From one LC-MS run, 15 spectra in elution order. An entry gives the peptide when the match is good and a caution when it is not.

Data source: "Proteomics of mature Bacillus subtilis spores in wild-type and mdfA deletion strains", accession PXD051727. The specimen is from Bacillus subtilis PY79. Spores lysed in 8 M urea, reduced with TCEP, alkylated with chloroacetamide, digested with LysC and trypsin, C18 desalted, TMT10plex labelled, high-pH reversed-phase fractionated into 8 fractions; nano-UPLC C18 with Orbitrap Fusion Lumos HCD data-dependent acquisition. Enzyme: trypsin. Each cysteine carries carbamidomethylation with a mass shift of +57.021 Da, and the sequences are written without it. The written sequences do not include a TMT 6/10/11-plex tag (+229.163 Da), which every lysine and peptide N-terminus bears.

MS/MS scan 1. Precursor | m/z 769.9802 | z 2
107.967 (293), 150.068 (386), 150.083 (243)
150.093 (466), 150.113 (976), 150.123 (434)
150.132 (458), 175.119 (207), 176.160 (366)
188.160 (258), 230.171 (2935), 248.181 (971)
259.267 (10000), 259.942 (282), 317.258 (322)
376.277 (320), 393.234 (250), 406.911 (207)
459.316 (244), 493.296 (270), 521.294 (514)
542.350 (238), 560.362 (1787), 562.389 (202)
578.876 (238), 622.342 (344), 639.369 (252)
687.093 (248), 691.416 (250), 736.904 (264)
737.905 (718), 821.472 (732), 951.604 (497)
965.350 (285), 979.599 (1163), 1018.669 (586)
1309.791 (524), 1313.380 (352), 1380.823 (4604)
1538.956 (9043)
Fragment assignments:
376.277: y1
560.362: y3
459.316: y4++
1018.669: y5
393.234: b1
521.294: b2
622.342: b3
979.599: b4
542.350: y3-H2O
493.296: a2
951.604: a4
1538.956: prec
230.171: cleaved tag
Peptide call: YQTKPSK
Confidence: 90%
Calculated mass: 1537.9437 Da | Bonds covered: 5 of 6 | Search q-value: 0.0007 | From protein: Spore cortex-lytic enzyme (sleB, P50739)

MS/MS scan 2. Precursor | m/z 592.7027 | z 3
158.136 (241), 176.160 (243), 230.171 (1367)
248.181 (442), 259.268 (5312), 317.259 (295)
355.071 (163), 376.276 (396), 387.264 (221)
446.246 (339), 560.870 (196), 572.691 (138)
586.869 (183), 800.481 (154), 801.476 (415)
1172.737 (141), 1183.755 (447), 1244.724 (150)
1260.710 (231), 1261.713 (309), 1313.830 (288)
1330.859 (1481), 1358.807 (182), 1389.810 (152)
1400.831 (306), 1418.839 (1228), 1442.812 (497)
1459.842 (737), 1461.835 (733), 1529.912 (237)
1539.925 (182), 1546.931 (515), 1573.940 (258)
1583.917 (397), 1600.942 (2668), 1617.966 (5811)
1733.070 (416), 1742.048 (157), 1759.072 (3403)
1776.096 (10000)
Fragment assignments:
376.276: y1
387.264: y4++
1330.859: y7
446.246: b2
1244.724: b7
1400.831: b8
1313.830: y7-NH3
1776.096: prec
230.171: cleaved tag
Peptide call: TDKAEQLRK
Confidence: 90%
Calculated mass: 1775.0874 Da | Bonds covered: 4 of 8 | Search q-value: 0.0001 | From protein: S-adenosylmethionine synthase (metK, P54419)

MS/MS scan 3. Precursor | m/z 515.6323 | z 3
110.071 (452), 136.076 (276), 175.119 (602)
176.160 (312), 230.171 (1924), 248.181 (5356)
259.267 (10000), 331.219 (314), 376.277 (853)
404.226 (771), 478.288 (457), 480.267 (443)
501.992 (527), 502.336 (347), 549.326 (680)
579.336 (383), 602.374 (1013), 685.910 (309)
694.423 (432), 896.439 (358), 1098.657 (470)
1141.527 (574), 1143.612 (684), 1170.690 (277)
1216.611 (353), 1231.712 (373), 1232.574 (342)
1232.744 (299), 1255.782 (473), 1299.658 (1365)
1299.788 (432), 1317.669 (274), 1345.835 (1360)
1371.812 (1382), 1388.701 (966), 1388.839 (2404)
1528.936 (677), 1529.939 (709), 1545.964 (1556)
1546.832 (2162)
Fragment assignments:
376.277: y1
480.267: b2
579.336: b3
110.071: immonium H
136.076: immonium Y
230.171: cleaved tag
Peptide call: YSVHPEQVK
Confidence: 90%
Calculated mass: 1543.8764 Da | Bonds covered: 3 of 8 | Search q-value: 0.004 | From protein: 4-deoxy-L-threo-5-hexosulose-uronate ketol-isomerase (kduI, P50843)

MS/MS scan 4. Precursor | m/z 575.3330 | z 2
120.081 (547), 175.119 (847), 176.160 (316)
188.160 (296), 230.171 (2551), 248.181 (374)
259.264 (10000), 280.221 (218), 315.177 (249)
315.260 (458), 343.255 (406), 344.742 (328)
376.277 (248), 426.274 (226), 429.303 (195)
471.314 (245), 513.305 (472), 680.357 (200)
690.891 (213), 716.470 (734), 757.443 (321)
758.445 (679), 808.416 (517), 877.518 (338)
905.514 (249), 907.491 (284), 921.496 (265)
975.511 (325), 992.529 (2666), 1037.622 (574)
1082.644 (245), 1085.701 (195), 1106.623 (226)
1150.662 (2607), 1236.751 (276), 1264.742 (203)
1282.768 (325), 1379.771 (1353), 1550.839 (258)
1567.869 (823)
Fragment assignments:
175.119: y1
343.255: b1
471.314: b2
757.443: b6
315.260: a1
120.081: immonium F
230.171: cleaved tag
Peptide call: IQATGGFAR
Confidence: 90%
Calculated mass: 1148.6505 Da | Bonds covered: 4 of 8 | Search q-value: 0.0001 | From protein: Gluconokinase (gntK, P12011)

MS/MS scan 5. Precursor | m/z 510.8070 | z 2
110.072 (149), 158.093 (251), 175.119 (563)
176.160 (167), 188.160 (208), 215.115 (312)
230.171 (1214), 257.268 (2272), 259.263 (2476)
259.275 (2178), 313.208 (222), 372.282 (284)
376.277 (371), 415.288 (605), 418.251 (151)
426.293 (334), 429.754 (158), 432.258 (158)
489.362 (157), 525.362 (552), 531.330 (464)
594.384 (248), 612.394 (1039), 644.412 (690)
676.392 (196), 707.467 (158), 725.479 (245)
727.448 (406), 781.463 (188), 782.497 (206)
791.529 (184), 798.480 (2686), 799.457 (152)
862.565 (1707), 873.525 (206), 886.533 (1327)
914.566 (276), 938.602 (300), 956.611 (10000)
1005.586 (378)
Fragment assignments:
175.119: y1
432.258: y4
531.330: y5
644.412: y6
676.392: b4
158.093: y1-NH3
215.115: y2-NH3
426.293: b2-CH4SO
525.362: b3-CH4SO
612.394: b4-CH4SO
725.479: b5-CH4SO
782.497: b6-CH4SO
230.171: cleaved tag
Peptide call: M(ox)LVSIGR
Confidence: 90%
Calculated mass: 1019.6000 Da | Bonds covered: 5 of 6 | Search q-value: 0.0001 | From protein: Dihydrolipoyl dehydrogenase (bfmBC, P54533)

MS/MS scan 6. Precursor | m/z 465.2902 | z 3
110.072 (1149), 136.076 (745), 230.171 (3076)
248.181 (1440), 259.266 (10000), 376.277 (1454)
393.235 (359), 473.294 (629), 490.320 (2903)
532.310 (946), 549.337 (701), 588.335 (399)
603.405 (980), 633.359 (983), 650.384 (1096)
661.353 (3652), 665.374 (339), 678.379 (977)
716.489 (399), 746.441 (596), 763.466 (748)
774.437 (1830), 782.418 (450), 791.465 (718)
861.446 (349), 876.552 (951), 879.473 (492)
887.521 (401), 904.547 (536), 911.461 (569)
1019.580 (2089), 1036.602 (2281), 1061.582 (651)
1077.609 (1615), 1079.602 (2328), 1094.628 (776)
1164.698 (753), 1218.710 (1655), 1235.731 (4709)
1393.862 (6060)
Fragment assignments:
376.277: y1
490.320: y2
603.405: y3
716.489: y4
393.235: b1
549.337: b2
678.379: b3
791.465: b4
904.547: b5
473.294: y2-NH3
532.310: b2-NH3
661.353: b3-NH3
774.437: b4-NH3
887.521: b5-NH3
650.384: a3
763.466: a4
876.552: a5
1393.862: prec
136.076: immonium Y
230.171: cleaved tag
Peptide call: YRELINK
Confidence: 99%
Calculated mass: 1392.8495 Da | Bonds covered: 6 of 6 | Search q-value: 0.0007 | From protein: Small ribosomal subunit protein uS15 (rpsO, P21473)

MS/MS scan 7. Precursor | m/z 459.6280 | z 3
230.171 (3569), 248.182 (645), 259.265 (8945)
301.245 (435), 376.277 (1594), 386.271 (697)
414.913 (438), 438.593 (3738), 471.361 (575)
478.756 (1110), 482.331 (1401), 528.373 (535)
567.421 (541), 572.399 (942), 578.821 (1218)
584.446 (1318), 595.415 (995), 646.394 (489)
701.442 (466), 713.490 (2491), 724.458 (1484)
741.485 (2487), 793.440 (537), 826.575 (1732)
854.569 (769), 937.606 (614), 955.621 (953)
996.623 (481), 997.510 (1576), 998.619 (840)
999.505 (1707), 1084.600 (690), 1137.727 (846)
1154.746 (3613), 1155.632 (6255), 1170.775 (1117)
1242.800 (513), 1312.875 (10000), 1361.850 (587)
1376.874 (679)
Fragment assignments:
376.277: y1
386.271: b1
741.485: b4
854.569: b5
572.399: y3-CH4SO
701.442: y4-CH4SO
482.331: b2-NH3
595.415: b3-NH3
724.458: b4-NH3
937.606: b6-CH4SO
471.361: a2
584.446: a3
713.490: a4
826.575: a5
1376.874: prec
230.171: cleaved tag
Peptide call: RIIELM(ox)K
Confidence: 99%
Calculated mass: 1375.8627 Da | Bonds covered: 4 of 6 | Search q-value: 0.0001 | From protein: DegV domain-containing protein YitS (yitS, P70945)

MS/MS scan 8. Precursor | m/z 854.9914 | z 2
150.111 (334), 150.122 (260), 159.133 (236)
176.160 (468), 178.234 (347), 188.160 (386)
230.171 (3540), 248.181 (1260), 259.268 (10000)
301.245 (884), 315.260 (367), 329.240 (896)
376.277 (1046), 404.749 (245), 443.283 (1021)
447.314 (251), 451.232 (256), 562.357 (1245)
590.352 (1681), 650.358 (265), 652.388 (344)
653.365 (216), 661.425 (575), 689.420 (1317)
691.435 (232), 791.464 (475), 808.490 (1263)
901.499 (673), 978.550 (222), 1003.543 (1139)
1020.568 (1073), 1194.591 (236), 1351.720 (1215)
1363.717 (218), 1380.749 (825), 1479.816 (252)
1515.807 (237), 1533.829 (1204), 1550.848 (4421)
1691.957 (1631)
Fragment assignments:
376.277: y1
652.388: y3
808.490: y4
1020.568: y6
1380.749: y9
329.240: b1
443.283: b2
590.352: b3
689.420: b4
901.499: b6
791.464: y4-NH3
1003.543: y6-NH3
1363.717: y9-NH3
301.245: a1
562.357: a3
661.425: a4
230.171: cleaved tag
Peptide call: VNFVPDRFEK
Confidence: 99%
Calculated mass: 1707.9714 Da | Bonds covered: 7 of 9 | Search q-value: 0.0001 | From protein: Valine--tRNA ligase (valS, Q05873)

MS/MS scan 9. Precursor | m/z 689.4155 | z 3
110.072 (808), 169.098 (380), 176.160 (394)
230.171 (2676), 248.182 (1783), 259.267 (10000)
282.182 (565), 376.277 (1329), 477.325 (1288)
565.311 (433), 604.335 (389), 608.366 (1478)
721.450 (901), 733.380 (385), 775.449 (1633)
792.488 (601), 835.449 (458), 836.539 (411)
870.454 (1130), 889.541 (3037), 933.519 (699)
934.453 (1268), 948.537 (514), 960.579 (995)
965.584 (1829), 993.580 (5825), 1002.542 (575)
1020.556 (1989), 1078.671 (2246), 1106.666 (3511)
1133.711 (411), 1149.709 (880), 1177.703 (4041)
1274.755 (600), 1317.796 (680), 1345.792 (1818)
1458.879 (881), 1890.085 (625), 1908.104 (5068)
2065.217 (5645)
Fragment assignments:
376.277: y1
477.325: y2
608.366: y3
721.450: y4
792.488: y5
889.541: y6
960.579: y7
993.580: b4
1106.666: b5
1177.703: b6
1274.755: b7
1345.792: b8
1458.879: b9
836.539: a3
965.584: a4
1078.671: a5
1149.709: a6
1317.796: a8
169.098: int(AP)
282.182: int(IAP)
230.171: cleaved tag
Peptide call: YNKEIAPALMTK
Confidence: 99%
Calculated mass: 2065.2214 Da | Bonds covered: 8 of 11 | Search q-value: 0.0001 | From protein: Large ribosomal subunit protein uL5 (rplE, P12877)
Probable co-eluting peptide: M(ox)LNESNISGTPLAVGYR (3+, m/z 689.70): y5 565.311, b3 604.335, b4 733.380, y7 775.449, y9 933.519, b6 934.453, y10 1020.556

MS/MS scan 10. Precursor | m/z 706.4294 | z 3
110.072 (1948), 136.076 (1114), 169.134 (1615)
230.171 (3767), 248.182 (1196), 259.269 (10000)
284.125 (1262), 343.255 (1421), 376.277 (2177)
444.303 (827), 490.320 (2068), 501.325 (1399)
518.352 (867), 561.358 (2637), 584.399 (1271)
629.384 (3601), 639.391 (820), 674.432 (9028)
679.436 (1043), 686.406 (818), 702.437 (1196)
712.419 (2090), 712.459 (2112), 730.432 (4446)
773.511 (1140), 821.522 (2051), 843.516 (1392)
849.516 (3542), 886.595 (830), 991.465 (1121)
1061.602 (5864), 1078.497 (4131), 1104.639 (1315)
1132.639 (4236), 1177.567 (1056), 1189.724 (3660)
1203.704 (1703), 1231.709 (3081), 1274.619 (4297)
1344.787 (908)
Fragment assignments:
376.277: y1
490.320: y3
561.358: y4
773.511: y6
886.595: y7
343.255: b1
584.399: b3
712.459: b4
849.516: b5
1061.602: b7
1132.639: b8
1231.709: b9
1344.787: b10
821.522: a5
1104.639: a8
1203.704: a9
284.125: int(PDA)
110.072: immonium H
230.171: cleaved tag
Peptide call: ILQQHPDAVLVIAGGK
Confidence: 90%
Calculated mass: 2116.2774 Da | Bonds covered: 11 of 15 | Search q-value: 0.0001 | From protein: Putative glycosyltransferase YtcC (ytcC, O34413)
Probable co-eluting peptide: ITGQTIPVSGAYFNYTR (3+, m/z 706.38): b2 444.303, b3 501.325, b4 629.384, b5 730.432, b6 843.516, y8 991.465, y9 1078.497, y10 1177.567, y11 1274.619

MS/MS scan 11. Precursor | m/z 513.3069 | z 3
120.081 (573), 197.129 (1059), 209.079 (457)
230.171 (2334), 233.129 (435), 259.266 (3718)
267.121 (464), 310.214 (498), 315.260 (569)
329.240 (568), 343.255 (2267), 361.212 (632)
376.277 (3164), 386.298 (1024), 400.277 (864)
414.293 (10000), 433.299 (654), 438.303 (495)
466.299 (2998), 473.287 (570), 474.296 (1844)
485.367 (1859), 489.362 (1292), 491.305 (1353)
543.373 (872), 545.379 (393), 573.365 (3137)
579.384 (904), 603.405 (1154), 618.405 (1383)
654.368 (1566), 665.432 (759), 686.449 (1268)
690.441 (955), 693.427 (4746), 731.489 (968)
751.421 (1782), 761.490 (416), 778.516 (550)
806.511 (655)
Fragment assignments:
376.277: y1
491.305: y2
654.368: y3
751.421: y4
361.212: b1
474.296: b2
573.365: b3
686.449: b4
230.171: cleaved tag
Peptide call: MLVITPYDK
Confidence: 99%
Calculated mass: 1536.8991 Da | Bonds covered: 8 of 8 | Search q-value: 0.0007 | From protein: Ribosome-recycling factor (frr, P81101)

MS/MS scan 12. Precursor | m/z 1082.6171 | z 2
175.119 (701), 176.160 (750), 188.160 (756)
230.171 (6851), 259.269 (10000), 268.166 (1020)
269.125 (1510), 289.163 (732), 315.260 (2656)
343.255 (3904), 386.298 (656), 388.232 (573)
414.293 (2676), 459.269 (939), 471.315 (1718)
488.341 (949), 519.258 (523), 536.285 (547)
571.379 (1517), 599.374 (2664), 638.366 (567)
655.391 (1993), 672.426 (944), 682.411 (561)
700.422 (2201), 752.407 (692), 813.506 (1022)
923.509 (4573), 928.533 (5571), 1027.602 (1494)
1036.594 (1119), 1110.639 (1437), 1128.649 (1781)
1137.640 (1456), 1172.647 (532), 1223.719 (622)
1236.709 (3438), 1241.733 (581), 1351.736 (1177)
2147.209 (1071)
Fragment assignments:
175.119: y1
289.163: y3
388.232: y4
459.269: y5
655.391: y7
923.509: y10
1036.594: y11
1137.640: y12
1236.709: y13
1351.736: y14
343.255: b1
414.293: b2
471.315: b3
599.374: b4
700.422: b5
813.506: b6
928.533: b7
1027.602: b8
1128.649: b9
1241.733: b10
638.366: y7-NH3
752.407: y8-NH3
682.411: b5-H2O
1110.639: b9-H2O
1223.719: b10-H2O
315.260: a1
386.298: a2
571.379: a4
672.426: a5
268.166: int(LPG)
269.125: int(PGN)
536.285: int(PGNPVA)
230.171: cleaved tag
Peptide call: LAGQTIDVTLPGNPVAVGGR
Confidence: 99%
Calculated mass: 2163.2215 Da | Bonds covered: 15 of 19 | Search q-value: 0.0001 | From protein: Phenylalanine--tRNA ligase alpha subunit (pheS, P17921)

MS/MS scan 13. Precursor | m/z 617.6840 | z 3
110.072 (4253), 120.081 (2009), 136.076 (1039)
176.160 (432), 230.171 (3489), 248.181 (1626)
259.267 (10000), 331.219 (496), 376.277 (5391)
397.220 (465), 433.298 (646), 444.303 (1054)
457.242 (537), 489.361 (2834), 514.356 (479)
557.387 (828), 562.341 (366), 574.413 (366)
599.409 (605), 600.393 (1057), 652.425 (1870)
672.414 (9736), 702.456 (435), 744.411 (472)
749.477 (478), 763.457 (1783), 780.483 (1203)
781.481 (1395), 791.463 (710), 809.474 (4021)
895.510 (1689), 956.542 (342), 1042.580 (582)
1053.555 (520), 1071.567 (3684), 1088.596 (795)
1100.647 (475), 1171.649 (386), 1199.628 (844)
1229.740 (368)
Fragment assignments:
376.277: y1
489.361: y2
652.425: y3
780.483: y4
895.510: y5
1042.580: y6
331.219: b1
444.303: b2
557.387: b3
672.414: b4
809.474: b5
956.542: b6
1071.567: b7
1199.628: b8
763.457: y4-NH3
791.463: b5-H2O
1053.555: b7-H2O
781.481: a5
110.072: immonium H
120.081: immonium F
136.076: immonium Y
230.171: cleaved tag
Peptide call: TLLDHFDQYIK
Confidence: 99%
Calculated mass: 1850.0344 Da | Bonds covered: 10 of 10 | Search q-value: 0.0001 | From protein: Lon protease 1 (lon1, P37945)

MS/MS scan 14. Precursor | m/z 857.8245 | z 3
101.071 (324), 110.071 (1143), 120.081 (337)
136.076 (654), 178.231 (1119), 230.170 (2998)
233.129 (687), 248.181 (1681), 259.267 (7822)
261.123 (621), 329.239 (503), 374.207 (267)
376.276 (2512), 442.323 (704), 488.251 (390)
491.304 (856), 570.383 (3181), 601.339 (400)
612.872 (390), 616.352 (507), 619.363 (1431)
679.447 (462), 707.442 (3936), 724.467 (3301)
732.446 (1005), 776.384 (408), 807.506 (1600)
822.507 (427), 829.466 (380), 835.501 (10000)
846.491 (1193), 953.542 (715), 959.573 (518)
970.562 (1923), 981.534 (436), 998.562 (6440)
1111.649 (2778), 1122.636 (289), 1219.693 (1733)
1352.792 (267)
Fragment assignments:
376.276: y1
491.304: y2
619.363: y3
732.446: y4
846.491: y5
959.573: y6
1122.636: y7
1219.693: y8
329.239: b1
442.323: b2
570.383: b3
707.442: b4
835.501: b5
998.562: b6
1111.649: b7
612.872: b8++
1352.792: b9
829.466: y5-NH3
981.534: b6-NH3
679.447: a4
807.506: a5
233.129: int(PY-CO)
261.123: int(PY)
374.207: int(PYL)
488.251: int(PYLN)
601.339: int(PYLNI)
101.071: immonium Q
110.071: immonium H
136.076: immonium Y
230.170: cleaved tag
Peptide call: VLQHQYLLQPYLNIQDK
Confidence: 99%
Calculated mass: 2570.4626 Da | Bonds covered: 16 of 16 | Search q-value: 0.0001 | From protein: Endospore coat-associated protein YheC (yheC, O07544)

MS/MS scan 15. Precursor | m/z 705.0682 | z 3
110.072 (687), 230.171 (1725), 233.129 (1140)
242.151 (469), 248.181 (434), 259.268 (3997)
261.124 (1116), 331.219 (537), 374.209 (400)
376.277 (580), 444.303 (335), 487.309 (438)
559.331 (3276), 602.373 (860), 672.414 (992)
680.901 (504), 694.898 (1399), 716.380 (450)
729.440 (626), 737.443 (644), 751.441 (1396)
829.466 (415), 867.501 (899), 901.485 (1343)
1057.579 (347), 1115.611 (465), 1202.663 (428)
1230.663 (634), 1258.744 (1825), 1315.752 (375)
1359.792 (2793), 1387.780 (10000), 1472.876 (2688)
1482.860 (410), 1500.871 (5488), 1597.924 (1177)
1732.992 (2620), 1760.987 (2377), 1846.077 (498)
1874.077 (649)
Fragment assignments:
376.277: y1
602.373: y3
1057.579: b7
487.309: y2-H2O
110.072: immonium H
230.171: cleaved tag
Peptide call: VLQWAETGIHFPEK
Confidence: 60%
Other possibilities: something unlisted (40%)